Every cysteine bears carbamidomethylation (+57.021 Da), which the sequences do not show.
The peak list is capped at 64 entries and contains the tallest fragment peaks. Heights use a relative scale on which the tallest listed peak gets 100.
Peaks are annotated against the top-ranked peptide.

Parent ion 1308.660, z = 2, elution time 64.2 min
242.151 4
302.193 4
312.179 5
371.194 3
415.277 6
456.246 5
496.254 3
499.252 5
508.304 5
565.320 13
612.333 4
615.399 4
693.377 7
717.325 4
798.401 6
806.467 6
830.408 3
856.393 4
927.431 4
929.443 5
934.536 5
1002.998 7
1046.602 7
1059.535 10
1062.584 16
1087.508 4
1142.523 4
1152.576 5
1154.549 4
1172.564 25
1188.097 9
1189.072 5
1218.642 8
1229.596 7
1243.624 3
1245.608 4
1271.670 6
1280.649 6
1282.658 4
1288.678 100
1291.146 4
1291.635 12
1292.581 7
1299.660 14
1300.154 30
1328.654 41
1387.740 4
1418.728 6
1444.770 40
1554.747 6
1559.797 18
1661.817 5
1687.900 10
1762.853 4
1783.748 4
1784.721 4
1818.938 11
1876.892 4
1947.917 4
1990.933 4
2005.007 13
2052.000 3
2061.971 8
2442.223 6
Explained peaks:
242.15,b2
312.18,y2
371.19,int(AGEI)
499.25,b5
508.30,y4
565.32,y5
612.33,b6
693.38,y6
798.40,b8
806.47,y7
929.44,b9
934.54,y8
1003.00,y19++
1059.54,y20++
1062.58,y10
1152.58,y22++
1154.55,b11-H2O
1172.56,b11
1188.10,y23++
1229.60,b12
1243.62,y24-NH3++
1271.67,y12-NH3
1288.68,y12
1299.66,precursor-H2O++
1300.15,precursor-NH3++
1328.65,b13
1387.74,y13
1444.77,y14
1554.75,b15
1559.80,y15
1687.90,y16
1818.94,y17
2005.01,y19
2052.00,b20
2442.22,b24
Peptide matches:
1) IQAGEIGEMKDGVPEGAQLQGPVHR (confidence 0.99)
PTMs: none; Monoisotopic mass: 2615.3126 Da; Explained intensity: 75%; Species: Homo sapiens

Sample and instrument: Organism(s): Homo sapiens. Experimental condition: material: anti-Flag immunoprecipitate from whole-cell lysate; extract: Flag affinity pull-down, SDS-PAGE gel bands. The protease used was trypsin. How were the spectra acquired? On Q Exactive HF, using HCD.